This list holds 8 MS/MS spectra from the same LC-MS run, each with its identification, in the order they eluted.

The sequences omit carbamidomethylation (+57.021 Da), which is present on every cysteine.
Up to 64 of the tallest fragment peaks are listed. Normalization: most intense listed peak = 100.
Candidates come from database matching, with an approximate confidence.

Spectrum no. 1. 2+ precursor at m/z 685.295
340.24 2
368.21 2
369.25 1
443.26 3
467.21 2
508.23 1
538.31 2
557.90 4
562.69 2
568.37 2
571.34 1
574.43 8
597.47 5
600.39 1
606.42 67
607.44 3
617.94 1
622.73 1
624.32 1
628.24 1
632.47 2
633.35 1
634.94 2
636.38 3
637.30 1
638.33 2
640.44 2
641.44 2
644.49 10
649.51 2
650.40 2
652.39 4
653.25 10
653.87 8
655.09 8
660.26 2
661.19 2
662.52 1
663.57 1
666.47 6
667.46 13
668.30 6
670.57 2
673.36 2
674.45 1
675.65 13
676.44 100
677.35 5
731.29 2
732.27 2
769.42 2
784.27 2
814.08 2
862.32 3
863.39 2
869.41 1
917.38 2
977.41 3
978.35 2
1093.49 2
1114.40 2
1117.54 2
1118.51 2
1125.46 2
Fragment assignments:
- y7, 862.32
- y8 +D, 977.41
- y9 +H, 1114.40
- y9^2+, 557.90
- y10^2+ +P, 606.42
- parent-H2O^2+, 676.44
- y7 13C, 863.39
- y8 13C, 978.35
ID: ASPHDM[+15.9949]FSNYGK
Match confidence: 0.99

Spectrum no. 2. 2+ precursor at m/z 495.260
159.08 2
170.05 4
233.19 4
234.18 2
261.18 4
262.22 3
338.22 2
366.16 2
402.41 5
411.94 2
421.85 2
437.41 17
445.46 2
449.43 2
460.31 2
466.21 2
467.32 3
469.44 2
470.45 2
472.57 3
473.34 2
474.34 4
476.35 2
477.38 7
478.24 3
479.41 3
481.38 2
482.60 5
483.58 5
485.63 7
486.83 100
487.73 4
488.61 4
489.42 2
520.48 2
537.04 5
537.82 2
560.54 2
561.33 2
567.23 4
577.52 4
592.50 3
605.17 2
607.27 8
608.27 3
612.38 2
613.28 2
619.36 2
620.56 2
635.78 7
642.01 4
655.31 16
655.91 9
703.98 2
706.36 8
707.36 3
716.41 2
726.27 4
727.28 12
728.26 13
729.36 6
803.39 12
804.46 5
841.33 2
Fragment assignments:
- y5, 607.27
- y6 +V, 706.36
- y7 +P, 803.39
- y5 13C, 608.27
- y6 13C, 707.36
- y7 13C, 804.46
ID: WPVSMLEK
Match confidence: 0.95

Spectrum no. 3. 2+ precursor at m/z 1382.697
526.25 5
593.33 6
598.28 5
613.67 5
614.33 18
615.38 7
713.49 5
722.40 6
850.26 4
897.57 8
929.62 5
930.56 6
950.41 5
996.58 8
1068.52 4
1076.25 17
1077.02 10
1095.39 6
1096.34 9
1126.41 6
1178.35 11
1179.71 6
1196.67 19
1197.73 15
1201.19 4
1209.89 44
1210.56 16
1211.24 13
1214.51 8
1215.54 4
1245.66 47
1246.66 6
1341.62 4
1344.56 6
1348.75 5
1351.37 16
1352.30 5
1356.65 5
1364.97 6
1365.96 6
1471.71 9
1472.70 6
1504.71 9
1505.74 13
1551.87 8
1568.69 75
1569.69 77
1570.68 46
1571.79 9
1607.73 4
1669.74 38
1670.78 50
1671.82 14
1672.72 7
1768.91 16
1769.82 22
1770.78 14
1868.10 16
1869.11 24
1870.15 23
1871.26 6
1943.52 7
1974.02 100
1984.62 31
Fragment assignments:
- y5, 593.33
- y6 +E, 722.40
- y8 +DI, 950.41
- y10 +YT, 1214.51
- y13 +GAE, 1471.71
- y14 +P, 1568.69
- y15 +T, 1669.74
- y16 +V, 1768.91
- y17 +V, 1868.10
- y20^2+ +PSV, 1076.25
- y23^2+ +PAV, 1209.89
- b6, 614.33
- b9 +PSV, 897.57
- b10 +V, 996.58
- b12 +VT, 1196.67
- b12-NH3, 1179.71
- b6 13C, 615.38
- b12 13C, 1197.73
- y10 13C, 1215.54
- y13 13C, 1472.70
- y14 13C, 1569.69
ID: FQAPAVPSVVVTPGAEYTDIELTGM[+15.9949]R
Match confidence: 0.90

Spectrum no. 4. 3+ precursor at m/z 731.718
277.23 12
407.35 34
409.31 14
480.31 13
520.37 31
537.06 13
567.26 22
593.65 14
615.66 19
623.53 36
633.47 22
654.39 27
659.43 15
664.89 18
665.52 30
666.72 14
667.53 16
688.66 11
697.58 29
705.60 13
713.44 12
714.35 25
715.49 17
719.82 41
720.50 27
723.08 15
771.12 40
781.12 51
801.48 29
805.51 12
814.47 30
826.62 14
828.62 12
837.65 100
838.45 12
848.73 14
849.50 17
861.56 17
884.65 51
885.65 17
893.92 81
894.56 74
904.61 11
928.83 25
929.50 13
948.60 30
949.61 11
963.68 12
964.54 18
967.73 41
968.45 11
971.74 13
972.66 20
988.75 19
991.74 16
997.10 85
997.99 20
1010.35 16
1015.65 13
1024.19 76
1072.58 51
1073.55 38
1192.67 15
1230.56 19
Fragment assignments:
- y3 +FLK, 407.35
- y4 +I, 520.37
- y5 +I, 633.47
- y7 +DI, 861.56
- y8 +S, 948.60
- y10 +DE, 1192.67
- b10^2+, 623.53
- b13^2+ +SDI, 781.12
- b14^2+ +I, 837.65
- b15^2+ +I, 893.92
- b16^2+ +F, 967.73
- b17^2+ +L, 1024.19
- b14-H2O^2+, 828.62
- y8 13C, 949.61
ID: RFPIQETEDESDIIIFLK
Match confidence: 0.99

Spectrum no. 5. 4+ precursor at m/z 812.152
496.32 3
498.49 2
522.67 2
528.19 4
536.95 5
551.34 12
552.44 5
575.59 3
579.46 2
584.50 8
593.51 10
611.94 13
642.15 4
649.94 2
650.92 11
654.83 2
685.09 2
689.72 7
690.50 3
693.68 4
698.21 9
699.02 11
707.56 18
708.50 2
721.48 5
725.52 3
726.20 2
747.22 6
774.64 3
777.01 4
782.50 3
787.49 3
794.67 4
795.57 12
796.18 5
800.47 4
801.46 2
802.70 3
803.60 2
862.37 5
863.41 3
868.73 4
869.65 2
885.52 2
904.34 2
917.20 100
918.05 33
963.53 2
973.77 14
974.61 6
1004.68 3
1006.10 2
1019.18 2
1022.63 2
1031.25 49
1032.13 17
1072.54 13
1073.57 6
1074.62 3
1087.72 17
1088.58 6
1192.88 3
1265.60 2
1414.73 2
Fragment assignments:
- y7, 782.50
- y16^2+, 917.20
- y16^3+, 611.94
- y17^2+ +L, 973.77
- y18^2+ +D, 1031.25
- y19^2+ +I, 1087.72
- y21^2+ +PL, 1192.88
- y21^3+, 795.57
- b6, 642.15
- b8 +YG, 862.37
- b10 +PL, 1072.54
- b11^2+ +I, 593.51
- b12^2+ +D, 650.92
- b13^2+ +L, 707.56
- b11-H2O^2+, 584.50
- b8 13C, 863.41
- b10 13C, 1073.57
ID: SHDNTSYGPLIDLPDFSYLDGRPAPLTQR
Match confidence: 0.90

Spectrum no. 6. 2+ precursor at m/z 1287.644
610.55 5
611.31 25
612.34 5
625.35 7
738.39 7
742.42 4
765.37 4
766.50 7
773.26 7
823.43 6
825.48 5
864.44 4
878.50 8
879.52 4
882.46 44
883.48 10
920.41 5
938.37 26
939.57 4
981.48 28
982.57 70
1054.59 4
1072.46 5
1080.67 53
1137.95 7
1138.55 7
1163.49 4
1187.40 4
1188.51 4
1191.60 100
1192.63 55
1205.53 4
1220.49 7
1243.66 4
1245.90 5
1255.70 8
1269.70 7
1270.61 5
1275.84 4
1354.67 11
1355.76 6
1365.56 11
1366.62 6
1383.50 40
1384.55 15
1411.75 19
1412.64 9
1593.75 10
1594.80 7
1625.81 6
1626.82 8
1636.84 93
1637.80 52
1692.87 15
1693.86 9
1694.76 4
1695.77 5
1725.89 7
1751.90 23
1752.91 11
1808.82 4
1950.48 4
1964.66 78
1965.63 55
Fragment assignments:
- y5, 625.35
- y6 +I, 738.39
- y7 +S, 825.48
- y8 +G, 882.46
- y9 +V, 981.48
- y11 +PI, 1191.60
- y12 +Y, 1354.67
- y13 +G, 1411.75
- y15 +PQ, 1636.84
- y16 +D, 1751.90
- y18^2+ +PD, 982.57
- y20^2+ +PV, 1080.67
- y21^2+ +D, 1137.95
- b6, 611.31
- b8 +PD, 823.43
- b9 +D, 938.37
- b11 +PQ, 1163.49
- b12 +G, 1220.49
- b13 +Y, 1383.50
- b15 +PI, 1593.75
- b16 +V, 1692.87
- y8-H2O, 864.44
- b9-H2O, 920.41
- b13-H2O, 1365.56
- a18, 1808.82
- b6 13C, 612.34
- y8 13C, 883.48
- y11 13C, 1192.63
- y12 13C, 1355.76
- b13 13C, 1384.55
- y13 13C, 1412.64
- b15 13C, 1594.80
- y15 13C, 1637.80
- b16 13C, 1693.86
- y16 13C, 1752.91
ID: LADDPVPDDPQGYPIVGSISSYIR
Match confidence: 0.99

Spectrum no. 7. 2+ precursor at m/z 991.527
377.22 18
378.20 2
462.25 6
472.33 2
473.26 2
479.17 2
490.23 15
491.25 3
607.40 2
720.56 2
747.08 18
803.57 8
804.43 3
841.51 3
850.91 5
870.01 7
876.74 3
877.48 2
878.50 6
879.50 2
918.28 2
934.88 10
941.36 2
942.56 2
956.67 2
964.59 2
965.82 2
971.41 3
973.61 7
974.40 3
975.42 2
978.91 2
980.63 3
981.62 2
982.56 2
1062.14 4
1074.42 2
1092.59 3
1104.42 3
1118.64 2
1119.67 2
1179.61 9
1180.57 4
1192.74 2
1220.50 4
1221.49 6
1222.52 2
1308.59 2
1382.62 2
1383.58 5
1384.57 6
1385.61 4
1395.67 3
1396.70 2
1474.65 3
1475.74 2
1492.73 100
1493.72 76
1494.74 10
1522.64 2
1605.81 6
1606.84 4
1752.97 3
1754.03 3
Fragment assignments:
- y5, 607.40
- y6 +L, 720.56
- y8 +GT, 878.50
- y10 +VD, 1092.59
- y11 +S, 1179.61
- y13 +SE, 1395.67
- y14 +P, 1492.73
- y14^2+, 747.08
- y15 +I, 1605.81
- y16 +F, 1752.97
- b3 +TQF, 377.22
- b4 +I, 490.23
- b10, 1104.42
- b14, 1522.64
- y14-H2O, 1474.65
- b9-H2O, 971.41
- a4, 462.25
- b3 13C, 378.20
- b4 13C, 491.25
- y8 13C, 879.50
- y11 13C, 1180.57
- y13 13C, 1396.70
- y14 13C, 1493.72
- y15 13C, 1606.84
- y16 13C, 1754.03
ID: TQFIPSESVDGTLFSLLK
Match confidence: 0.99

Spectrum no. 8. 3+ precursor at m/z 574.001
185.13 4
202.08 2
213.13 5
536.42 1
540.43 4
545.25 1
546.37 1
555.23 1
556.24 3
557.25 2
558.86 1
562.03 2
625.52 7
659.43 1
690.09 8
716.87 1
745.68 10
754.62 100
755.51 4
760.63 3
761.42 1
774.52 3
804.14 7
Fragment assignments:
- y9^2+, 540.43
- y11^2+ +GI, 625.52
- y12^2+ +E, 690.09
- y13^2+ +E, 754.62
- y14^2+ +V, 804.14
- b2 +LV, 213.13
- y13-H2O^2+, 745.68
- a2, 185.13
ID: LVEEGIVEHLVEILK
Match confidence: 0.90

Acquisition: The sample was prepared from Magallana gigas. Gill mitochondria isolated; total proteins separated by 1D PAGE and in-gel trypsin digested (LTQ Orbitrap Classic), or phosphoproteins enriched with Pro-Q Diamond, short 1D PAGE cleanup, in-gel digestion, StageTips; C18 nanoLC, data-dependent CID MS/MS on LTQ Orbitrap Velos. Conditions of this sample: material: gill mitochondria; extract: phosphoprotein-enriched mitochondrial proteins. The proteins underwent trypsin digestion. Fragmentation by CID. Fragment tolerance: 0.5 m/z.